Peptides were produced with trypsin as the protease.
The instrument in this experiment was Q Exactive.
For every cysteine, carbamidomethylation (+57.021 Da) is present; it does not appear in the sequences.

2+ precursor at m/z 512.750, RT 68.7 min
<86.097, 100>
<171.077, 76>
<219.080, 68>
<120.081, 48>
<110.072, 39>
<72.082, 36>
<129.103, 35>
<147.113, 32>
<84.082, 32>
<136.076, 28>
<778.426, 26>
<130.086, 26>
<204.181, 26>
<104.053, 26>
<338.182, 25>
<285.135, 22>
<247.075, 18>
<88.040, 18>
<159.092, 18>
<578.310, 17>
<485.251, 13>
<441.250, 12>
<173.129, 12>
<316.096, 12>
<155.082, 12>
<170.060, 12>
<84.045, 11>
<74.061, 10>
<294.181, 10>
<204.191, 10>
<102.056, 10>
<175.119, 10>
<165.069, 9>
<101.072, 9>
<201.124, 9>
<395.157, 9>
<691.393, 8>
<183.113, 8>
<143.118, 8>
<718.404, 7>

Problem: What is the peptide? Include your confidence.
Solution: DMSIHFFK, probability 0.99

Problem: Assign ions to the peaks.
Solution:
ion	m/z
imm(L/I)	86.097
a2	219.080
imm(F)	120.081
imm(H)	110.072
y1-H2O	129.103
y1	147.113
imm(K-NH3)	84.082
y6	778.426
y1-NH3	130.086
imm(M)	104.053
int SIH	338.182
int HF	285.135
b2	247.075
a1	88.040
y4	578.310
int SIHF	485.251
y3	441.250
int SI-CO	173.129
b3-H2O	316.096
y2	294.181
int SI	201.124
y5	691.393
int SI-H2O	183.113